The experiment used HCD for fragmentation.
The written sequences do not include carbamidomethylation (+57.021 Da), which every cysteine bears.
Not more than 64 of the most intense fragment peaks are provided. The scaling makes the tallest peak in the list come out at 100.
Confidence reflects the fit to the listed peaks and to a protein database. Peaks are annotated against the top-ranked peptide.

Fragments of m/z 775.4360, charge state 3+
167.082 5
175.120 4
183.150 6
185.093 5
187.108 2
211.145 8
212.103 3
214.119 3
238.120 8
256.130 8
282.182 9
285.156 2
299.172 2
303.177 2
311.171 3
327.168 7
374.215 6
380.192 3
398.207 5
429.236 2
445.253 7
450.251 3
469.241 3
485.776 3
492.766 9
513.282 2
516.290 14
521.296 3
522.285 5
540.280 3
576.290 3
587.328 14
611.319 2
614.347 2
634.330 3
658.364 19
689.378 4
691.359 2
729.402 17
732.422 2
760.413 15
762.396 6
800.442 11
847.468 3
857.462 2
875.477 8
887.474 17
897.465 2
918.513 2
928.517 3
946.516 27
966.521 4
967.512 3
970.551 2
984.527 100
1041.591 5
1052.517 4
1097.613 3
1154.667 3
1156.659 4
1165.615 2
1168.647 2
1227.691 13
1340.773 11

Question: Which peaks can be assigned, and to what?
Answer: 167.082 (int. PS-H2O), 175.120 (y1), 183.150 (int. PL-CO), 185.093 (int. PS), 187.108 (b2), 211.145 (int. PL), 212.103 (int. PN), 214.119 (int. NV), 238.120 (int. PSA-H2O), 256.130 (int. PSA), 282.182 (int. LAP), 285.156 (int. AAAA), 303.177 (y3), 311.171 (int. VPN), 327.168 (int. PSAA), 374.215 (y4), 380.192 (b4-H2O), 398.207 (b4), 429.236 (b9-H2O^2), 445.253 (y5), 469.241 (int. PSAAAA), 492.766 (y12^2), 513.282 (b11-H2O^2), 516.290 (y6), 522.285 (b11^2), 576.290 (int. PNVHGA), 587.328 (y7), 614.347 (b13^2), 634.330 (b6), 658.364 (y8), 691.359 (b7), 729.402 (y9), 762.396 (b8), 800.442 (y10), 857.462 (b9-H2O), 875.477 (b9), 887.474 (y11), 918.513 (a10), 946.516 (b10), 966.521 (y12-H2O), 984.527 (y12), 1097.613 (y13), 1156.659 (b12), 1168.647 (y14), 1227.691 (b13), 1340.773 (b14)

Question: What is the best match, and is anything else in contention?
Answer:
1. SVPNVHGALAPLAIPSAAAAAAAAGR (prob. 0.99)

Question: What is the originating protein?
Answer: Polypyrimidine tract-binding protein 1 (PTBP1, P26599), residues 326 to 351.

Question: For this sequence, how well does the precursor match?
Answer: +4.3 ppm, based on a calculated m/z of 775.4326.

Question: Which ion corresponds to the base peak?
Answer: m/z 984.527, ion y12, the last 12 residues (PSAAAAAAAAGR), charge 1+.

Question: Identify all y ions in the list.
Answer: y1, y3, y4, y5, y6, y7, y8, y9, y10, y11, y12, y13 and y14.